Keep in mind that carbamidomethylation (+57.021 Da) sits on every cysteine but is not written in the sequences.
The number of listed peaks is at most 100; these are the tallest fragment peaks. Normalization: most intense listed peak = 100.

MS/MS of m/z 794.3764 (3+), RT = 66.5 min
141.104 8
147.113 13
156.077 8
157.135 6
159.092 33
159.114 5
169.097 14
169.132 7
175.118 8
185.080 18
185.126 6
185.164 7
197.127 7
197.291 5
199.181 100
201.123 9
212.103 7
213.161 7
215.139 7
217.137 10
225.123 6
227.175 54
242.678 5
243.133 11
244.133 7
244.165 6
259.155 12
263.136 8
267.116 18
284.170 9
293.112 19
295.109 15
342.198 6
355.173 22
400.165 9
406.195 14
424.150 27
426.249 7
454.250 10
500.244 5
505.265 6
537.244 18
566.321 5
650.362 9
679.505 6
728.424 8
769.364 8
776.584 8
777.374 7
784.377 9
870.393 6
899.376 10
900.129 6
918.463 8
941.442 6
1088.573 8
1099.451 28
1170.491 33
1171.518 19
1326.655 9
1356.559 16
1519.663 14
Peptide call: IIMYELVYWAAEDEDQQHK, 0.90
Modifications: none
Calculated monoisotopic mass: 2380.1045 Da
Precursor error: +1.2 ppm
Share of listed intensity explained: 45%
Bonds covered: 8 of 18
Organism: Homo sapiens
Measured neutral mass: 2380.107 Da
Order not fixed by the main ion series: M3-V7, A11-E12, D13-Q17
Ion assignments: 147.113 -> y1; 159.092 -> immonium W; 199.181 -> a2; 227.175 -> b2; 284.170 -> y2; 342.198 -> internal ELV; 406.195 -> internal YEL; 424.150 -> internal MYE; 505.265 -> internal YELV; 899.376 -> y7; 1099.451 -> y9; 1170.491 -> y10; 1356.559 -> y11; 1519.663 -> y12

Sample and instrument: The biological material was derived from Homo sapiens. Sample conditions: material: whole ejaculate; clinical group: healthy normozoospermic fertile. The protease here was trypsin. The peptides were measured on Q Exactive HF.